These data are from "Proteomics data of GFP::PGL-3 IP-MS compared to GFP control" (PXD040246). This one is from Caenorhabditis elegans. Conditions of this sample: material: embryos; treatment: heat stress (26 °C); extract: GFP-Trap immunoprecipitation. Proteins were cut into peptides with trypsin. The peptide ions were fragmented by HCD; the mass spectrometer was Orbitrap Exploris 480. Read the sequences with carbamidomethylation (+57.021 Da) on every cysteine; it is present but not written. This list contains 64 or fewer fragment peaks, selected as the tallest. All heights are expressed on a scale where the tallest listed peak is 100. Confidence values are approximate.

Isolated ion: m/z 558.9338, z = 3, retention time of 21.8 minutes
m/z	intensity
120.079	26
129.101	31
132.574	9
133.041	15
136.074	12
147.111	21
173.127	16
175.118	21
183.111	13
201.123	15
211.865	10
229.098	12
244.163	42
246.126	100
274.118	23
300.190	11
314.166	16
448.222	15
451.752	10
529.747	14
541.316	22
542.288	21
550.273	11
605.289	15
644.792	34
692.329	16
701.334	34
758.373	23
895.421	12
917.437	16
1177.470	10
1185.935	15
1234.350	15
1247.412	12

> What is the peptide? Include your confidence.
#1 CLLTEYHQNQGSPK	99%

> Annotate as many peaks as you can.
y1 at 147.111; y2 at 244.163; y7 at 758.373; y8 at 895.421; y8++ at 448.222; y9++ at 529.747; y11++ at 644.792; y12++ at 701.334; b2 at 274.118; y1-H2O at 129.101; y3-NH3 at 314.166; y12-H2O++ at 692.329; a1 at 133.041; a2 at 246.126; Y immonium at 136.074

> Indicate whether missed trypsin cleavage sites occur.
None present.

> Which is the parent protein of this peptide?
Serine/threonine-protein kinase tousled-like 1 (tlk-1, P34314), residues 313 to 326.

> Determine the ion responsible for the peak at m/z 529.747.
Assignment for m/z 529.747: y9++, i.e. the last 9 residues (YHQNQGSPK), charge 2+.